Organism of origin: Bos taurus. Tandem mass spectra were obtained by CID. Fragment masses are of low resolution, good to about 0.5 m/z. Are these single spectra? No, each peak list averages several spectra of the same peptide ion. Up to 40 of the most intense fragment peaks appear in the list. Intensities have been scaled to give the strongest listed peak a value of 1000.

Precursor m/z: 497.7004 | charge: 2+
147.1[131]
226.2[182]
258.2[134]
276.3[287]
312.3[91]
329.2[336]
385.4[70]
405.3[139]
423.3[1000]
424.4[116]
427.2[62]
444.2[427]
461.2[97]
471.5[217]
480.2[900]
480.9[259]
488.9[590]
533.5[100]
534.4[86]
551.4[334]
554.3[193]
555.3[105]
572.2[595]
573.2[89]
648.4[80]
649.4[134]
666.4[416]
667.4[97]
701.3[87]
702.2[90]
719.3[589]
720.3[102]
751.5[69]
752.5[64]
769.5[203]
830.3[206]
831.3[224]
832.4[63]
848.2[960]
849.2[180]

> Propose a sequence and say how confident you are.
- Q[-17.0265]NCDQFEK	99%

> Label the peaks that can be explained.
147.1 = y1, 226.2 = b2, 258.2 = y2-H2O, 276.3 = y2, 329.2 = b3, 385.4 = y6++, 405.3 = y3-H2O, 423.3 = y3, 424.4 = y3 isotope, 427.2 = b4-NH3, 444.2 = b4, 488.9 = p-H2O++, 551.4 = y4, 554.3 = b5-H2O, 572.2 = b5, 573.2 = b5 isotope, 648.4 = y5-H2O, 649.4 = y5-NH3, 666.4 = y5, 667.4 = y5 isotope, 701.3 = b6-H2O, 702.2 = b6-NH3, 719.3 = b6, 720.3 = b6 isotope, 751.5 = y6-H2O, 769.5 = y6, 830.3 = b7-H2O, 831.3 = b7-NH3, 832.4 = b7-NH3 isotope